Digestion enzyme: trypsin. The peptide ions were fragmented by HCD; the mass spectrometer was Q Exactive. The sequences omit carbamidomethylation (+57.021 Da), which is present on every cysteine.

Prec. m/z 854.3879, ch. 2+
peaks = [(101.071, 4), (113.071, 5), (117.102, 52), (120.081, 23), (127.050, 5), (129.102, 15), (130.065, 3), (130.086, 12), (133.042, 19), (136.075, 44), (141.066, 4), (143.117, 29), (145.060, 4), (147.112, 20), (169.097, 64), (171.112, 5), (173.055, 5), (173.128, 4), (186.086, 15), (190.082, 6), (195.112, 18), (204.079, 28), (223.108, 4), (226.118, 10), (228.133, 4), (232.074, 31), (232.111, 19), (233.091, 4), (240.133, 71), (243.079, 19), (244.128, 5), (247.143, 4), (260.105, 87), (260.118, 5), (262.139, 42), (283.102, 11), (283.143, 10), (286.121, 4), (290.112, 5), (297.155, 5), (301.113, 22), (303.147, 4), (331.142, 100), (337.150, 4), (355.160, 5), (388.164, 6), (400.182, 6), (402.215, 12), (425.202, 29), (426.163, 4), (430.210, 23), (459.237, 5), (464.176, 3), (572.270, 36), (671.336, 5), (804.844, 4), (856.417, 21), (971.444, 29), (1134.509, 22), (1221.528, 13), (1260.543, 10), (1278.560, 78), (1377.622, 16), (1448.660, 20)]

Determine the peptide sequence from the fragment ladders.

The 2+ precursor at m/z 854.3879 corresponds to a neutral mass of 1706.761 Da.

y series, reading in from the C-terminus, initial value water plus a proton (19.018):
y1 147.112: +128.094 = K
y2 262.139: +115.027 = D
y3 425.202: +163.063 = Y
y4 572.270: +147.068 = F
y5 671.336: +99.066 = V
y7 856.417: +185.081 = a gap consistent with A + N, or G + Q
y8 971.444: +115.027 = tentatively D
y9 1134.509: +163.065 = Y
y10 1221.528: +87.019 = S
y11 1278.560: +57.032 = G
y12 1377.622: +99.062 = V
y13 1448.660: +71.038 = A
MH+ exceeds the last y ion by 259.11, corresponding to a gap consistent with C(+57.02) + V, or M + Q

Here is the b series, read from the N-terminus and starting from a proton (1.007):
b2 260.105: +259.098 = a gap consistent with C(+57.02) + V, or M + Q
b3 331.142: +71.037 = A
b4 430.210: +99.068 = V

Sequence with mass gaps: [259.098]AVGSY[115.027][185.081]VFYDK.

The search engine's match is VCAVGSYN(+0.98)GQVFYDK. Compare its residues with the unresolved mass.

259.098: VC(+57.02), 259.099 by calculation
115.027: N(+0.98), 115.027 by calculation
185.081: GQ, 185.080 by calculation
Peptide mass: 1706.761 Da (calculated).

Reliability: near certain, 99%
Fragment matches:
101.07,imm Q
120.08,imm F
127.05,int GS-H2O
129.10,y1-H2O
130.09,y1-NH3
133.04,imm C(cam)
136.08,imm Y
143.12,int AV-CO
145.06,int GS
147.11,y1
171.11,int AV
173.06,int N(+0.98)G
186.09,int GQ
204.08,int CA-CO
228.13,int QV
232.07,int CA
232.11,a2
244.13,y2-H2O
247.14,int VF
260.11,b2
262.14,y2
301.11,int N(+0.98)GQ
303.15,a3
331.14,b3
388.16,int CAVG
400.18,int N(+0.98)GQV
402.22,a4
425.20,y3
426.16,int FYD
430.21,b4
464.18,int YN(+0.98)GQ
572.27,y4
671.34,y5
804.84,y14^2
856.42,y7
971.44,y8
1134.51,y9
1221.53,y10
1260.54,y11-H2O
1278.56,y11
1377.62,y12
1448.66,y13